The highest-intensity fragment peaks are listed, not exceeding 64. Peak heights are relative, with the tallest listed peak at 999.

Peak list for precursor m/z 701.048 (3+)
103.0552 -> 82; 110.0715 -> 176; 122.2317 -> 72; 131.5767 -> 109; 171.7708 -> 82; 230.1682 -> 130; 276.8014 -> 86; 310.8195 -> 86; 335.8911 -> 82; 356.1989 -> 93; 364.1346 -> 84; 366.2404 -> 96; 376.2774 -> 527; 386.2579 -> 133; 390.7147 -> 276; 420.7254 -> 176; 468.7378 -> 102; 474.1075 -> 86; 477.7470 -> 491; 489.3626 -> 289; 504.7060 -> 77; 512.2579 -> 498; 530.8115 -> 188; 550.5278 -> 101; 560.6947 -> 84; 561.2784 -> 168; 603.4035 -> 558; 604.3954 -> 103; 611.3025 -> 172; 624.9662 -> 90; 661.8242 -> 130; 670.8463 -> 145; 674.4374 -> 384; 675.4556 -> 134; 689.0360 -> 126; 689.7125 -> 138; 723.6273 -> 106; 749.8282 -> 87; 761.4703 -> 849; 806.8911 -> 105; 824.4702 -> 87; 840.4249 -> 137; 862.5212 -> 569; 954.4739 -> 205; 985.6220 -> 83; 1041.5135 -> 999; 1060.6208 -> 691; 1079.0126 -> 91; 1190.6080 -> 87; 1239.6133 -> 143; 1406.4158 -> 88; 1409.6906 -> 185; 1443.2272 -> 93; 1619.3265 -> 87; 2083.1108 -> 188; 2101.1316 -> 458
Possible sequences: {"HK[TMT6plex]DTENSPTTSANLK[TMT6plex]": "99%"}
Matched intensity: 73% | Bonds covered: 10 of 14 | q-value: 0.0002 | Species: Mus musculus | Residues whose order the peaks leave open: H1-T4, P8-T9
Peak annotations:
103.0552 -> 82 "?"; 110.0715 -> 176 "H immonium"; 122.2317 -> 72 "?"; 131.5767 -> 109 "?"; 171.7708 -> 82 "?"; 230.1682 -> 130 "intact tag"; 276.8014 -> 86 "?"; 310.8195 -> 86 "?"; 335.8911 -> 82 "?"; 356.1989 -> 93 "b4(2+)"; 364.1346 -> 84 "?"; 366.2404 -> 96 "?"; 376.2774 -> 527 "y1"; 386.2579 -> 133 "?"; 390.7147 -> 276 "?"; 420.7254 -> 176 "b5(2+)"; 468.7378 -> 102 "b6-H2O(2+)"; 474.1075 -> 86 "?"; 477.7470 -> 491 "b6(2+)"; 489.3626 -> 289 "y2"; 504.7060 -> 77 "?"; 512.2579 -> 498 "b7-H2O(2+)"; 530.8115 -> 188 "y8(2+)"; 550.5278 -> 101 "?"; 560.6947 -> 84 "?"; 561.2784 -> 168 "b8-NH3(2+)"; 603.4035 -> 558 "y3"; 604.3954 -> 103 "?"; 611.3025 -> 172 "b9-H2O(2+)"; 624.9662 -> 90 "?"; 661.8242 -> 130 "b10-H2O(2+)"; 670.8463 -> 145 "b10(2+)"; 674.4374 -> 384 "y4"; 675.4556 -> 134 "?"; 689.0360 -> 126 "?"; 689.7125 -> 138 "?"; 723.6273 -> 106 "?"; 749.8282 -> 87 "?"; 761.4703 -> 849 "y5"; 806.8911 -> 105 "b13(2+)"; 824.4702 -> 87 "?"; 840.4249 -> 137 "b5"; 862.5212 -> 569 "y6"; 954.4739 -> 205 "b6"; 985.6220 -> 83 "?"; 1041.5135 -> 999 "b7"; 1060.6208 -> 691 "y8"; 1079.0126 -> 91 "?"; 1190.6080 -> 87 "?"; 1239.6133 -> 143 "b9"; 1406.4158 -> 88 "?"; 1409.6906 -> 185 "b11-H2O"; 1443.2272 -> 93 "?"; 1619.3265 -> 87 "?"; 2083.1108 -> 188 "?"; 2101.1316 -> 458 "precursor"

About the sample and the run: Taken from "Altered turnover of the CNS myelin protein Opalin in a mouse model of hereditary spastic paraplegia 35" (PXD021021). Origin (species): Mus musculus. enzyme=trypsin. Instrument for these spectra: LTQ Orbitrap Velos. Fragment peaks have been charge-reduced to 1+ wherever their charge could be determined.